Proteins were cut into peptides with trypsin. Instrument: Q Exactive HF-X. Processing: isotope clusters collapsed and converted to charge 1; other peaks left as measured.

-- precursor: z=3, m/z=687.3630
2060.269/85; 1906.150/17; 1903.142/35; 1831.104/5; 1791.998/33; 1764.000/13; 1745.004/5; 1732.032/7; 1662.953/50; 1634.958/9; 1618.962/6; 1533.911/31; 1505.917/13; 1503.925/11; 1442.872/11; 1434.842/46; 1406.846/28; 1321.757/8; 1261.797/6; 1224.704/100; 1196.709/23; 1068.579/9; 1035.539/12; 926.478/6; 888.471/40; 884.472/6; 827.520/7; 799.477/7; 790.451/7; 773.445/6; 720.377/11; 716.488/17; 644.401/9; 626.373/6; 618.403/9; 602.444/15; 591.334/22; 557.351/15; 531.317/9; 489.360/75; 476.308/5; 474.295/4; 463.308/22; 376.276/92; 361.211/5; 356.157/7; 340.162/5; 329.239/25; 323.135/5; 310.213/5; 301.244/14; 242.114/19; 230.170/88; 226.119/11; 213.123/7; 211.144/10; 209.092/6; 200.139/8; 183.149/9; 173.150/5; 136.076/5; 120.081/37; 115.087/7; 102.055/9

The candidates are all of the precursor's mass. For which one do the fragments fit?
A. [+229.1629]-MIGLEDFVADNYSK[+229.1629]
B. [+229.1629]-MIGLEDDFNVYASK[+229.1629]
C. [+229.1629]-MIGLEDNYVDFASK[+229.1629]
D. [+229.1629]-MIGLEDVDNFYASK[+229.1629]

Option A: [+229.1629]-MIGLEDFVADNYSK[+229.1629]. Matched b and y ions: 11 for A, 8 for B, 8 for C and 8 for D.

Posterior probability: 99%
Peaks accounted for: 102.055 = imm. E | 120.081 = imm. F | 136.076 = imm. Y | 230.170 = tag ion | 361.211 = b1 | 376.276 = y1 | 463.308 = y2 | 474.295 = b2 | 531.317 = b3 | 626.373 = y3 | 644.401 = b4 | 773.445 = b5 | 888.471 = b6 | 926.478 = y6 | 1035.539 = b7